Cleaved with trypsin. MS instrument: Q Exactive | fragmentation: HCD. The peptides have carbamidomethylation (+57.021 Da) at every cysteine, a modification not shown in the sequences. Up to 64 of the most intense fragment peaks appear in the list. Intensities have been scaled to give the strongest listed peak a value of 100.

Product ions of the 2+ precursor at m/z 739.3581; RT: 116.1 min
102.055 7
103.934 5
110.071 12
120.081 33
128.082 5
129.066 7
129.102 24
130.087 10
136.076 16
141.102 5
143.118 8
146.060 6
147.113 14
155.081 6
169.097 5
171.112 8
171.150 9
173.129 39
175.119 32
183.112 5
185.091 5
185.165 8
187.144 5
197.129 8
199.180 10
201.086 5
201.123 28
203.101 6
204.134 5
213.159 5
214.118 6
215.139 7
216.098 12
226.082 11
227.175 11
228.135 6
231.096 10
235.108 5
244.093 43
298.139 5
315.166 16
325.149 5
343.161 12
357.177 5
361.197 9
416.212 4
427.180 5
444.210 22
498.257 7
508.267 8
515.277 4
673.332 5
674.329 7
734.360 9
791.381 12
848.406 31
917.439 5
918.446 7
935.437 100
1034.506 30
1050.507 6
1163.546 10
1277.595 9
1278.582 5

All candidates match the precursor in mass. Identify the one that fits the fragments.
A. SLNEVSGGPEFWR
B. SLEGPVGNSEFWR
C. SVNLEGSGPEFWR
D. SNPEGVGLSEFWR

A
The b and y ion matches total 13 for A, 5 for B, 6 for C and 3 for D.

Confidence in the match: 99%
Fragment ions: 102.055 is E immonium | 120.081 is F immonium | 155.081 is internal GP | 173.129 is a2 | 175.119 is y1 | 183.112 is b2-H2O | 201.123 is b2 | 216.098 is internal NE-CO | 226.082 is internal NE-H2O | 228.135 is internal LN | 244.093 is internal NE | 298.139 is b3-NH3 | 315.166 is b3 | 325.149 is internal NEV-H2O | 343.161 is internal NEV | 357.177 is internal LNE | 361.197 is y2 | 416.212 is a4 | 427.180 is b4-NH3 | 444.210 is b4 | 508.267 is y3 | 734.360 is y5 | 791.381 is y6 | 848.406 is y7 | 935.437 is y8 | 1034.506 is y9 | 1163.546 is y10 | 1277.595 is y11